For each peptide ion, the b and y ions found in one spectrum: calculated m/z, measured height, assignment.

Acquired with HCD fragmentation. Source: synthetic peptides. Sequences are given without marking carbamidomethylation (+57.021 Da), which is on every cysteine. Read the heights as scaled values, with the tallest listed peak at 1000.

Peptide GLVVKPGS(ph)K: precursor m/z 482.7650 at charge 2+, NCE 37
147.11 (290) (y1)
171.11 (1000) (b2)
270.18 (660) (b3)
369.25 (50) (b4)
468.19 (170) (y4)
596.28 (50) (y5)
695.35 (80) (y6)

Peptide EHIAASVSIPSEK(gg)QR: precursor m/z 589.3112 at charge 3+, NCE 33
175.12 (30) (y1)
267.11 (100) (b2)
303.18 (20) (y2)
380.19 (140) (b3)
381.20 (30) (y5++)
398.20 (30) (b8++)
429.73 (700) (y6++)
451.23 (70) (b4)
486.27 (10) (y7++)
522.27 (140) (b5)
545.32 (70) (y3)
609.30 (140) (b6)
674.36 (80) (y4)
708.37 (50) (b7)
761.39 (240) (y5)
795.40 (150) (b8)
796.41 (50) (b14++)
858.44 (1000) (y6)
908.48 (10) (b9)
971.53 (20) (y7)
1058.56 (30) (y8)

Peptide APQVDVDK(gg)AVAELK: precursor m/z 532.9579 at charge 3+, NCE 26
147.11 (198) (y1)
169.10 (185) (b2)
260.20 (457) (y2)
280.18 (49) (y5++)
297.16 (111) (b3)
389.24 (123) (y3)
396.22 (185) (b4)
436.76 (383) (y7++)
460.28 (753) (y4)
484.25 (160) (b8++)
494.28 (198) (y8++)
511.25 (284) (b5)
519.76 (148) (b9++)
543.81 (296) (y9++)
559.34 (1000) (y5)
569.30 (62) (b10++)
601.32 (136) (y10++)
604.82 (37) (b11++)
610.32 (272) (b6)
630.38 (963) (y6)
650.86 (296) (y11++)
669.34 (74) (b12++)
714.89 (284) (y12++)
725.35 (272) (b7)
763.41 (370) (y13++)
872.52 (86) (y7)
967.48 (49) (b8)
987.55 (74) (y8)
1038.52 (74) (b9)
1086.62 (25) (y9)
1201.64 (37) (y10)

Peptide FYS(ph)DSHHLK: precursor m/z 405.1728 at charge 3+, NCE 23
147.11 (320) (y1)
199.13 (110) (y3++)
260.20 (180) (y2)
267.66 (90) (y4++)
311.14 (250) (b2)
311.18 (990) (y5++)
368.69 (170) (y6++)
397.26 (240) (y3)
409.13 (100) (b6++)
452.19 (1000) (y7++)
477.66 (90) (b7++)
533.72 (720) (y8++)
534.31 (40) (y4)
593.16 (140) (b4)
621.35 (70) (y5)

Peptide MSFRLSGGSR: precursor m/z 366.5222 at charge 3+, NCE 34
175.12 (220) (y1)
262.15 (20) (y2)
319.17 (30) (y3)
366.71 (90) (y7++)
376.19 (140) (y4)
440.24 (290) (y8++)
463.23 (310) (y5)
483.76 (1000) (y9++)
576.31 (290) (y6)

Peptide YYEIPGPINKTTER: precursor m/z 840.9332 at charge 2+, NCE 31
175.12 (30) (y1)
327.13 (490) (b2)
405.21 (10) (y3)
456.18 (740) (b3)
479.77 (70) (y8++)
506.26 (30) (y4)
508.28 (60) (y9++)
556.81 (680) (y10++)
569.26 (40) (b4)
613.35 (100) (y11++)
634.35 (20) (y5)
677.87 (20) (y12++)
748.39 (40) (y6)
759.40 (20) (y13++)
958.53 (40) (y8)
1015.55 (80) (y9)
1112.61 (1000) (y10)
1225.69 (30) (y11)
1354.73 (30) (y12)

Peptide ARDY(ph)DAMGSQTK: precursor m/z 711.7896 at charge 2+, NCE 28
147.11 (570) (y1)
248.16 (860) (y2)
520.27 (560) (y5)
638.74 (180) (b11++)
651.31 (120) (y6)
701.23 (1000) (b5)
722.35 (850) (y7)
772.27 (390) (b6)
903.31 (780) (b7)
960.33 (450) (b8)
1047.36 (190) (b9)
1175.42 (890) (b10)
1276.47 (160) (b11)

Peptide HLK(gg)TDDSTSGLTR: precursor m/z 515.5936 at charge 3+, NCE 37
175.12 (170) (y1)
251.15 (240) (b2)
267.16 (20) (y5++)
276.17 (100) (y2)
389.25 (130) (y3)
412.70 (30) (b6++)
446.27 (510) (y4)
456.21 (20) (b7++)
493.29 (50) (b3)
533.30 (1000) (y5)
594.34 (30) (b4)
634.35 (340) (y6)
709.36 (70) (b5)
721.38 (160) (y7)
824.39 (80) (b6)
836.41 (80) (y8)
911.42 (50) (b7)
951.44 (30) (y9)
1052.49 (30) (y10)

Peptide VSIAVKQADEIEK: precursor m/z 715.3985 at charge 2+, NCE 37
147.11 (593) (y1)
187.11 (570) (b2)
276.16 (640) (y2)
300.19 (628) (b3)
371.23 (837) (b4)
389.24 (279) (y3)
470.30 (81) (b5)
480.75 (244) (y8++)
518.28 (512) (y4)
530.29 (81) (y9++)
565.81 (279) (y10++)
622.35 (58) (y11++)
633.31 (314) (y5)
665.86 (233) (y12++)
704.35 (535) (y6)
726.45 (93) (b7)
832.40 (663) (y7)
912.51 (81) (b9)
960.50 (1000) (y8)
1041.56 (233) (b10)
1059.57 (500) (y9)
1130.61 (674) (y10)
1243.69 (58) (y11)

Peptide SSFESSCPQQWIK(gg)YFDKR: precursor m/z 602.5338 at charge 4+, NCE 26
175.07 (150) (b2)
175.12 (30) (y1)
303.21 (110) (y2)
322.14 (20) (b3)
423.90 (10) (y8+++)
451.18 (70) (b4)
485.76 (60) (y6++)
538.21 (30) (b5)
541.62 (320) (y11+++)
542.30 (140) (y7++)
565.31 (50) (y4)
594.96 (100) (y12+++)
623.97 (30) (y13+++)
625.25 (20) (b6)
635.34 (240) (y8++)
652.98 (110) (y14+++)
696.00 (40) (y15+++)
699.37 (210) (y9++)
728.37 (50) (y5)
745.02 (110) (y16+++)
763.40 (70) (y10++)
785.28 (30) (b7)
811.93 (1000) (y11++)
891.94 (110) (y12++)
935.46 (110) (y13++)
970.51 (50) (y6)
978.97 (290) (y14++)
1043.49 (60) (y15++)
1397.73 (10) (y9)

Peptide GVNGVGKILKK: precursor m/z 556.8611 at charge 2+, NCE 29
147.11 (580) (y1)
157.10 (310) (b2)
271.14 (210) (b3)
275.21 (230) (y2)
328.16 (240) (b4)
388.29 (110) (y3)
393.28 (30) (y7++)
421.79 (70) (y8++)
427.23 (100) (b5)
478.82 (1000) (y9++)
483.81 (30) (b10++)
501.38 (80) (y4)
528.35 (80) (y10++)
612.35 (40) (b7)
629.47 (50) (y5)
686.49 (710) (y6)
725.43 (240) (b8)
785.56 (170) (y7)
838.51 (280) (b9)
842.58 (420) (y8)
956.63 (490) (y9)
966.61 (200) (b10)

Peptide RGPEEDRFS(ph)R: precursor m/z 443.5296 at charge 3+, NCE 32
175.12 (80) (y1)
214.13 (440) (b2)
220.62 (20) (b4++)
311.18 (40) (b3)
420.70 (210) (b7++)
440.23 (910) (b4)
569.27 (1000) (b5)
684.29 (470) (b6)

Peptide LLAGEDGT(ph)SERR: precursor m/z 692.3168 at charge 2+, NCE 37
175.12 (610) (y1)
227.18 (1000) (b2)
298.21 (120) (b3)
331.22 (380) (y2)
355.23 (40) (b4)
460.26 (40) (y3)
543.71 (30) (y9++)
547.29 (230) (y4)
579.23 (100) (y10++)
599.30 (100) (b6)
635.77 (80) (y11++)
900.36 (40) (y7)
1157.46 (60) (y10)